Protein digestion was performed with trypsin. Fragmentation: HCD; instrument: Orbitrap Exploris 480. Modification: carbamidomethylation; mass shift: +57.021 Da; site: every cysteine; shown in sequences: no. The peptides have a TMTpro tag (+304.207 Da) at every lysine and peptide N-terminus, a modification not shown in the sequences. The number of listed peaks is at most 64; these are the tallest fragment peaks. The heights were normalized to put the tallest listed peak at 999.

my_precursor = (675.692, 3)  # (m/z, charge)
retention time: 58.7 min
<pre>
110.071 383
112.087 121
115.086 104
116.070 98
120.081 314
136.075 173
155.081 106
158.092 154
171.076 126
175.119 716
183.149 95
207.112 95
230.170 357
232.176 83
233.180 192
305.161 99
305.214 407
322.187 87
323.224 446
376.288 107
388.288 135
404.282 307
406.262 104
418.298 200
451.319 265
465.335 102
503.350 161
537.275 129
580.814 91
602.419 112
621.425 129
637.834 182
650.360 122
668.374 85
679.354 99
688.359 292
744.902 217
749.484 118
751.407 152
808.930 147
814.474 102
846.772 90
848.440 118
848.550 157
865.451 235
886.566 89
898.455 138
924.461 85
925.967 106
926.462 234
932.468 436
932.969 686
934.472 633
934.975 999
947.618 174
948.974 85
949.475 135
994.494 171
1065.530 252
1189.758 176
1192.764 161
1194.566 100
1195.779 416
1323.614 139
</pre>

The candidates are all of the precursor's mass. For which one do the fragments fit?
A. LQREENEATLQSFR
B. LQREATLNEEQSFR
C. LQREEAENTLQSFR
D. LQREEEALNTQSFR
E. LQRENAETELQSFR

Answer C: LQREEAENTLQSFR. Matches (b and y ions) = 14 for A, 9 for B, 16 for C, 12 for D and 11 for E.

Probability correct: 99%
Peak identities:
immonium R-NH3	112.09
immonium F	120.08
y1-NH3	158.09
y1	175.12
y2-NH3	305.16
intact tag	305.21
y2	322.19
b1	418.30
y4	537.28
b7(2+)	580.81
b8(2+)	637.83
y5	650.36
b9-H2O(2+)	679.35
b9(2+)	688.36
b10(2+)	744.90
y6	751.41
b11(2+)	808.93
b4-NH3	814.47
y7	865.45
y8	994.49
y9	1065.53
y10	1194.57
y11	1323.61